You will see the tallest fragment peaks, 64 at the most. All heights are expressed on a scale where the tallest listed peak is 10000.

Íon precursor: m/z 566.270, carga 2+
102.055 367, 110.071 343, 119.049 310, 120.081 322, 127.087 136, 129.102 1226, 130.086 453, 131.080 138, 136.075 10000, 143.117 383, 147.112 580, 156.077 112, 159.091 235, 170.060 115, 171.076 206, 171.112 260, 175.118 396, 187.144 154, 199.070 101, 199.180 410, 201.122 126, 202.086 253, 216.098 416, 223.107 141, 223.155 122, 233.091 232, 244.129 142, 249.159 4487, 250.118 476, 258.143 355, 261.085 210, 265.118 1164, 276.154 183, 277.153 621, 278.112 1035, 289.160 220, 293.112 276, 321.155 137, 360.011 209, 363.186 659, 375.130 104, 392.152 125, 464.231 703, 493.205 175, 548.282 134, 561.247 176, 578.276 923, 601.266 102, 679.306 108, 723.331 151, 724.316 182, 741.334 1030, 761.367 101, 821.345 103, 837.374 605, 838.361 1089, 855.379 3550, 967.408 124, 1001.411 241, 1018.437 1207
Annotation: 147.11 (y1+ +K); 276.15 (y2+ +E); 363.19 (y3+ +S); 464.23 (y4+ +T); 578.28 (y5+ +N); 741.33 (y6+ +Y); 855.38 (y7+ +N); 1018.44 (y8+ +Y); 277.15 (b2+ +IY); 129.10 (y1-H2O+); 130.09 (y1-NH3+); 258.14 (y2-H2O+); 561.25 (y5-NH3+); 723.33 (y6-H2O+); 724.32 (y6-NH3+); 837.37 (y7-H2O+); 1001.41 (y8-NH3+); 838.36 (b7-H2O+); 967.41 (b8-H2O+); 249.16 (a2+); 216.10 (int NT); 250.12 (int YN-CO); 278.11 (int YN); 392.15 (int NYN); 493.21 (int NYNT); 102.06 (imm. E); 136.08 (imm. Y)
Candidate peptides:
1) IYNYNTSEK: almost certain
Mods: none
Formula: C50H74N12O18
Theoretical neutral mass: 1130.5244 Da
Protein match: Coatomer subunit beta' (DASC09_005770, A0AAV5QET5)
Location: 81-89
Measured neutral mass: 1130.525 Da
Residues whose order the peaks leave open: none

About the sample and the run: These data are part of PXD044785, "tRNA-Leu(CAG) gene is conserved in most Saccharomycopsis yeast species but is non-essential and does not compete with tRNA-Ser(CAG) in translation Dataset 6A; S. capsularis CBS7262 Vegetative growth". Origin (species): Saccharomycopsis capsularis. Experimental condition: strain: CBS7262; material: cells; time: vegetative growth, 3 days; medium: YPD agar. Cleavage enzyme: trypsin. Instrument for these spectra: Q Exactive. The peak lists were processed by MaxQuant, which moves fragments of known charge to their 1+ m/z.